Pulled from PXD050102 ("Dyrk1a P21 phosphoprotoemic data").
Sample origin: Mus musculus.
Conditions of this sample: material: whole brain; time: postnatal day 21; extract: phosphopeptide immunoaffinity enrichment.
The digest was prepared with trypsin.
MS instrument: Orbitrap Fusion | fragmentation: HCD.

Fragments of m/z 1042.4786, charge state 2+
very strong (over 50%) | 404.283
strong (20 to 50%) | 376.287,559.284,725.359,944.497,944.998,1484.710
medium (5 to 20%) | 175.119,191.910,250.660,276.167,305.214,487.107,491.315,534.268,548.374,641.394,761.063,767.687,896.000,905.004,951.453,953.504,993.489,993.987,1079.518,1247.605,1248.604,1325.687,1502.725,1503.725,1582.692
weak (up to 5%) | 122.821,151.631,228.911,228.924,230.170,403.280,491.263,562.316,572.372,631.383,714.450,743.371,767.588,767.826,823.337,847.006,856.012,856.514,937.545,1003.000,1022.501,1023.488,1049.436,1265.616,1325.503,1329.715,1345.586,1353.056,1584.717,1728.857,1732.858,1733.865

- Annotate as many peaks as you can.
  175.119 y1+ +R | 276.167 y2+ +T | 559.284 y5+ +PGE | 823.337 y7+ +PS(ph) | 1049.436 y9+ +PE | 1345.586 y13+ | 404.283 b1+ +(tmtpro)-V | 572.372 b3+ +PA | 725.359 y7-H3PO4+ | 951.453 y9-H3PO4+ | 1079.518 y11-H3PO4+ | 1247.605 y13-H3PO4+ | 1582.692 y16-H3PO4+ | 641.394 b4-H3PO4+ | 937.545 b8-H3PO4+ | 376.287 a1+ | 993.489 precursor-H3PO4++ | 305.214 cleaved tag | 993.987 precursor-H3PO4++ isotope | 1248.604 y13-H3PO4+ isotope

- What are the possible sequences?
  (tmtpro)-VPAS(ph)PAGAPEPS(ph)PGETR (confidence 99%)

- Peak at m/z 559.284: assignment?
  The peak at m/z 559.284 is the ion y5+, which here means the last 5 residues (PGETR), charge 1+.

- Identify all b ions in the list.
  b1 and b3.

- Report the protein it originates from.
  Transmembrane 217, retrotransposed (Tmem271rt, A0A1Y7VLQ2), residues 92 to 108.

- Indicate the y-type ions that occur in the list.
  y1, y2, y5, y7, y9 and y13.